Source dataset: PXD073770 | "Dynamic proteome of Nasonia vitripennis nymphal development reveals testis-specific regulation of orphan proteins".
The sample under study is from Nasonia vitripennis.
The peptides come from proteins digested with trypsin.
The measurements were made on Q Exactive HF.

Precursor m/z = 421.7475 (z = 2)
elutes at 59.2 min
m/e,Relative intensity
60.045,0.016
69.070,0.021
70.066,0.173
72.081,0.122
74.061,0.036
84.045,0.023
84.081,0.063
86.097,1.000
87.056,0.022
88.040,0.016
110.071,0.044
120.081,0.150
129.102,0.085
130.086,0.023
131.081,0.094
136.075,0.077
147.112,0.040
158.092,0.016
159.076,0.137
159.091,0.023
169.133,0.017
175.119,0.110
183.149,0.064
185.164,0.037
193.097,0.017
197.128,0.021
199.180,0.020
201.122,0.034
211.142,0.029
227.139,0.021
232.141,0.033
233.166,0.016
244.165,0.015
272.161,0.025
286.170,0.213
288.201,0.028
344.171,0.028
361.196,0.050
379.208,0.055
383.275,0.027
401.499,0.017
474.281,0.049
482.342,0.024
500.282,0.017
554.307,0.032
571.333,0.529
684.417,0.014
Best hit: SAIPLWR
ID confidence: 0.99
PTMs: none; Elemental formula: C40H63N11O9; Explained intensity: 70%; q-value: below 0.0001
Annotation: 175.12: y1; 361.20: y2; 474.28: y3; 571.33: y4; 286.17: y4^2; 684.42: y5; 159.08: b2; 272.16: b3; 158.09: y1-NH3; 344.17: y2-NH3; 554.31: y4-NH3; 60.05: a1; 131.08: a2; 244.17: a3; 183.15: internal-IP-CO; 211.14: internal-IP; 70.07: imm(P); 86.10: imm(L/I); 159.09: imm(W)